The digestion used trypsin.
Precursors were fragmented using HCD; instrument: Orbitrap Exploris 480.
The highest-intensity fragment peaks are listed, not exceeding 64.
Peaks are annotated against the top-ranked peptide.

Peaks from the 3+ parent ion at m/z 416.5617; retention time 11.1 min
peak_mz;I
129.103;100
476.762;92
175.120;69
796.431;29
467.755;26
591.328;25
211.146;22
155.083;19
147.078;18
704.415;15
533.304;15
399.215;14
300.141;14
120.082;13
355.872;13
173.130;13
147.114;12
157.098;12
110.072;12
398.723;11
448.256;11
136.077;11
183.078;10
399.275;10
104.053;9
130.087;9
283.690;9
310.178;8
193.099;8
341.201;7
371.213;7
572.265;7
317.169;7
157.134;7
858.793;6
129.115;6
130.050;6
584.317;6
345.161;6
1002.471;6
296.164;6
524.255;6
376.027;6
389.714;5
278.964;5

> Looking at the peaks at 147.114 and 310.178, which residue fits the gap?
A residue mass of 163.063, that of tyrosine (Y), matches the observed gap of 163.064.

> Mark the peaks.
147.11 y1, 310.18 y2, 283.69 y4^2, 341.20 y5^2, 796.43 y6, 398.72 y6^2, 448.26 y7^2, 476.76 y8^2, 533.30 y9^2, 355.87 y9^3, 183.08 b2, 296.16 b3, 129.10 y1-H2O, 130.09 y1-NH3, 147.08 y2-NH3^2, 389.71 y6-H2O^2, 467.76 y8-H2O^2, 155.08 a2, 136.08 imm Y

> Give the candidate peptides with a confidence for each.
- [Gln->pyro-Glu]-QALGVDDKKYK, very high, 99%